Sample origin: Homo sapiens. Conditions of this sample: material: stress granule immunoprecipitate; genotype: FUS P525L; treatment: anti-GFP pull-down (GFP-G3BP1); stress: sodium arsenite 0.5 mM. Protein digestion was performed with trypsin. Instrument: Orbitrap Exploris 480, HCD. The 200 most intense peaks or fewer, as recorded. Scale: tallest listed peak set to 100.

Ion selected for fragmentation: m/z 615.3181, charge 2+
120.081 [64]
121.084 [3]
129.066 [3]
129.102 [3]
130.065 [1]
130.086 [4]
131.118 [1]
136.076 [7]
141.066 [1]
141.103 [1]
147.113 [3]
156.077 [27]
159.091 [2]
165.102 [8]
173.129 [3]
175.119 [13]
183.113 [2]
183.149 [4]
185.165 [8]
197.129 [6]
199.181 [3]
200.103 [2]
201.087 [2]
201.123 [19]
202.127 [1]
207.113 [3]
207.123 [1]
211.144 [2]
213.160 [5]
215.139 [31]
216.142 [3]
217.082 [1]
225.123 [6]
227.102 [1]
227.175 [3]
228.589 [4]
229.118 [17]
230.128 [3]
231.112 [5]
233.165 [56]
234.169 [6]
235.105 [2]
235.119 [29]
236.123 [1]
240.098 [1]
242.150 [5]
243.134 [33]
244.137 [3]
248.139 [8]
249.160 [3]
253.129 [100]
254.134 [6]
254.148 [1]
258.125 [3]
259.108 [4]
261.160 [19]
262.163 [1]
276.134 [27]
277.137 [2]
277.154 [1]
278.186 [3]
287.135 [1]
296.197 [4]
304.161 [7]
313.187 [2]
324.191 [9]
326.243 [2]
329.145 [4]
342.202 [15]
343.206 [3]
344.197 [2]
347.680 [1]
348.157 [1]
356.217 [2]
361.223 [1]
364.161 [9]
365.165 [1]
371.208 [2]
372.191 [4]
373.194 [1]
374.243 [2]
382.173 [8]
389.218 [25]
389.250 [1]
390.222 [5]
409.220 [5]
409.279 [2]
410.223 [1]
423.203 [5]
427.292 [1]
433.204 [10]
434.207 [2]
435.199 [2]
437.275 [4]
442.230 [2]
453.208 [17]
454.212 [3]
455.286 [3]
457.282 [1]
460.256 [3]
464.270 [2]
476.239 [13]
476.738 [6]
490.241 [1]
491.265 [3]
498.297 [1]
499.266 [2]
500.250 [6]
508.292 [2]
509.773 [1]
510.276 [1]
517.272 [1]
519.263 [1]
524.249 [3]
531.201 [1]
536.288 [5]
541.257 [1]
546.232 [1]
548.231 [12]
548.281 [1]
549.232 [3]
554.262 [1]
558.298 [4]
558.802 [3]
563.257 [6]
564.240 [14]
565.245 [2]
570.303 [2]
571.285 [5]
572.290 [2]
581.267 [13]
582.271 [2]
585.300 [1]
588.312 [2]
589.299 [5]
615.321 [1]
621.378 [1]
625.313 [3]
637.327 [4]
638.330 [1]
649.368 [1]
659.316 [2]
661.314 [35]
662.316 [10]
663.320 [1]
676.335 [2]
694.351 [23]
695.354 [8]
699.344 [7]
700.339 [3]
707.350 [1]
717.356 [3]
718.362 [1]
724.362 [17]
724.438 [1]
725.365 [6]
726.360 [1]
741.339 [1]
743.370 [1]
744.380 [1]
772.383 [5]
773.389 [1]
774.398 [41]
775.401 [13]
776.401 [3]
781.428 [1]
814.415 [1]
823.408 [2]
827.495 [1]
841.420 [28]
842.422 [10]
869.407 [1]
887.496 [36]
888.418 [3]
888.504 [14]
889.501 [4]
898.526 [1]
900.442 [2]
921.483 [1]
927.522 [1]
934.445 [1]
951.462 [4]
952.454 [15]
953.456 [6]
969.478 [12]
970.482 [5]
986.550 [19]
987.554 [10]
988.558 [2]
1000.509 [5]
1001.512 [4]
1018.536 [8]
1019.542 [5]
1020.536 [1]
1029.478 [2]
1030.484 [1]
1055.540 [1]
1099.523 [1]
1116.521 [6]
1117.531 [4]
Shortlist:
1. LFQFLQAEPH | confident
PTMs: none
Molecular formula: C59H84N14O15
Calculated mass: 1228.6241 Da
Error: -2.0 ppm
Backbone bonds with an ion: 8 of 9
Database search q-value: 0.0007
Source protein: Enhancer of mRNA-decapping protein 4 (EDC4, Q6P2E9)
Protein positions: 1369-1378
Species: Homo sapiens
Measured neutral mass: 1228.622 Da
Cleavage: one end was not made by the enzyme
Residues the ladder does not order: L1-F2
Peak assignments:
y2 253.129
imm(F) 120.081
a2 233.165
y2-H2O 235.119
y7 841.420
y1 156.077
int FQ 276.134
b3 389.218
y6 694.351
b2 261.160
y4 453.208
y8-NH3 952.454
y5-NH3 564.240
y8-H2O++ 476.239
y5 581.267
y8 969.478
y7 iso1 842.422
y3-H2O 364.161
y6 iso1 695.354
int FQ-CO 248.139
y3 382.173
y2 iso1 254.134
y5-H2O 563.257
y8-H2O++ iso1 476.738
a2 iso1 234.169
y8-NH3 iso1 953.456
int LQ 242.150
b3 iso1 390.222
y8 iso1 970.482
int FQF 423.203
b4 536.288
y8-H2O 951.462
b3-NH3 372.191
int QAE 329.145
int FLQA 460.256
imm(F) iso1 121.084
y4 iso1 454.212
y5 iso1 582.271
y5-NH3 iso1 565.245
int LQAE 442.230
a4 508.292
b3-H2O 371.208
y6-H2O 676.335
int AE 201.087
int FQ iso1 277.137
int QA 200.103
y4-H2O 435.199
y7-H2O 823.408
int LQA 313.187
b5 649.368
y2-H2O iso1 236.123
y3-H2O iso1 365.165
b4-NH3 519.263
b2 iso1 262.163
prec++ 615.321
a3 361.223
y9-NH3 1099.523
b3-NH3 iso1 373.194
int EP 227.102
a5 621.378
y6++ 347.680